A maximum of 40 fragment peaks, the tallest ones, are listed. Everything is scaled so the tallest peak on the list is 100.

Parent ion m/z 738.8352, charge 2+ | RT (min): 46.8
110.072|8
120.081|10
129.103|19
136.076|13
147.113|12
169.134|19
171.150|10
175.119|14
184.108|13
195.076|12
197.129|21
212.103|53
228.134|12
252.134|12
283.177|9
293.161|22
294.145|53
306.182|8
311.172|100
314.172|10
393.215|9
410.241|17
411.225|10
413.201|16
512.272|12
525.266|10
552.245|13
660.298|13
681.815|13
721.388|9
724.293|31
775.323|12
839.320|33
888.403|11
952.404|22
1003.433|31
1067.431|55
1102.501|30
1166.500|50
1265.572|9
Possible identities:
  NPVVDLDGDEM[Oxidation]TR (very high, 99%)
Precursor error: -0.3 ppm | Protein: Isocitrate dehydrogenase [NADP] (Esi_0048_0101, D7G2Q2) | Order not fixed by the main ion series: G8-D9, E10-T12
Annotation: int. PV-CO 169.13, y1 175.12, a2 184.11, b2-NH3 195.08, int. PV 197.13, b2 212.10, a3 283.18, b3-H2O 293.16, b3-NH3 294.15, b3 311.17, int. VVD 314.17, b4-NH3 393.22, b4 410.24, int. PVVD 411.23, b5 525.27, y4 552.25, y6-CH4SO 660.30, y12(2+) 681.82, y6 724.29, y7-CH4SO 775.32, y7 839.32, y8-CH4SO 888.40, y8 952.40, y9-CH4SO 1003.43, y9 1067.43, y10-CH4SO 1102.50, y10 1166.50, y11 1265.57

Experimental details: The sample was obtained from Ectocarpus siliculosus. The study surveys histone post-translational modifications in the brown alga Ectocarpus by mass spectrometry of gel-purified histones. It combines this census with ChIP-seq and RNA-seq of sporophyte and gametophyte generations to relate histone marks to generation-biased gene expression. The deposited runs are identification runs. Recorded for this sample: strain: Ec32; material: histones from isolated nuclei; extract: acid-extracted histones, SDS-PAGE gel band, protease digest. Peptides were generated by digestion with trypsin. Instrument used: Q Exactive HF-X. Fragmentation used: HCD.